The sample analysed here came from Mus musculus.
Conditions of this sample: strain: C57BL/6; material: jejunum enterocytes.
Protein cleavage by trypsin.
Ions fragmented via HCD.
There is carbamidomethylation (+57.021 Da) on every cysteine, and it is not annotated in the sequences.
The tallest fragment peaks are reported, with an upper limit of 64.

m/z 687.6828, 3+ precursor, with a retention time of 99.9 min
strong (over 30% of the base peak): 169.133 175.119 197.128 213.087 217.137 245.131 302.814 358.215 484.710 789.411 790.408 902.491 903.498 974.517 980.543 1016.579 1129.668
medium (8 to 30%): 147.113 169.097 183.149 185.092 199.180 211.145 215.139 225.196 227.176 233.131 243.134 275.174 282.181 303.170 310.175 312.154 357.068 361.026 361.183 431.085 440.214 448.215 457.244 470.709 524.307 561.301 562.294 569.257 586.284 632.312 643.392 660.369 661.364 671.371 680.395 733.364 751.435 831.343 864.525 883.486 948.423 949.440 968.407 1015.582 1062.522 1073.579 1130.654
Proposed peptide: [Delta:H(2)C(2)]-IGDQEFDHLPALLEFYK [0.90]
Share of listed intensity explained: 27%; Backbone bonds with an ion: 12 of 16; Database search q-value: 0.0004; Source protein: Crk-like protein (Crkl, P47941); Location: 73-89; Taxon: Mus musculus
Annotated peaks: 147.113 [y1], 169.133 [a2], 197.128 [b2], 282.181 [internal LPA], 310.175 [y2], 312.154 [b3], 440.214 [b4], 457.244 [y3], 484.710 [b8++], 524.307 [internal PALLE], 569.257 [b5], 586.284 [y4], 671.371 [internal PALLEF], 831.343 [b7], 883.486 [y7], 949.440 [b16-NH3++], 968.407 [b8], 980.543 [y8]